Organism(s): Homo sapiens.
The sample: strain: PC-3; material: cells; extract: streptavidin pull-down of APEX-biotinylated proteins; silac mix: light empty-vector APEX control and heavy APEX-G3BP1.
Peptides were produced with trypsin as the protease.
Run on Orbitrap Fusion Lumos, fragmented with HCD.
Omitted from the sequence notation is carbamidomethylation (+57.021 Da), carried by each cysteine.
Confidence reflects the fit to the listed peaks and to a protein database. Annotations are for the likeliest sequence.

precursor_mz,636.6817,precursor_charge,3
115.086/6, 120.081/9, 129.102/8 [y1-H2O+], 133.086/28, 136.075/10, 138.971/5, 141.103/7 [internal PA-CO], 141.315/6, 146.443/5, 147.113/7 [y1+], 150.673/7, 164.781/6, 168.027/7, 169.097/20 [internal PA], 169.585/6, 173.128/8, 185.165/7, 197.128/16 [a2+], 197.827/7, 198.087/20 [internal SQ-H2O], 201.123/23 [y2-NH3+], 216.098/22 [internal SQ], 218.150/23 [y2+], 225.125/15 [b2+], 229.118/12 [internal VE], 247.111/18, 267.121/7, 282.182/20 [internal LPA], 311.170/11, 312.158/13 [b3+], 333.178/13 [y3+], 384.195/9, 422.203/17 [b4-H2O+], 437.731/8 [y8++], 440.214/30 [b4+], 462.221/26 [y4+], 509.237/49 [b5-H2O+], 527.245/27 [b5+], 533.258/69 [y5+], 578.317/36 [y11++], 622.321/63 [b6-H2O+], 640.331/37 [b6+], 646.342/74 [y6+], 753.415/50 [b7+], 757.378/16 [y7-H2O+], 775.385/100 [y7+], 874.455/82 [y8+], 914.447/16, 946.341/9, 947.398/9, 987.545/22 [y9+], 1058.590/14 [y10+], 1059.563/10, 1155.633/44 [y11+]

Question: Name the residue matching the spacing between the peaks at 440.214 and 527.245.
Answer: That is a gap of 87.031, so it matches serine (S) (residue mass 87.032).

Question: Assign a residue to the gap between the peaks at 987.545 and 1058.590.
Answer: The spacing of 71.045 matches alanine (A), whose residue mass is 71.037.

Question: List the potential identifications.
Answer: (pyro)-QLSQSLLPAIVELAEDAK (prob. 0.99)

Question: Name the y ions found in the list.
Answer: y1, y2, y3, y4, y5, y6, y7, y8, y9, y10 and y11.

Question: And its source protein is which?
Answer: Serine/threonine-protein phosphatase 2A 65 kDa regulatory subunit A alpha isoform (PPP2R1A, P30153), residues 399 to 416; number of other genes with the same peptide: 1.

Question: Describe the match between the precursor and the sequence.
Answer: Error in ppm: -1.0 (calculated m/z 636.6823).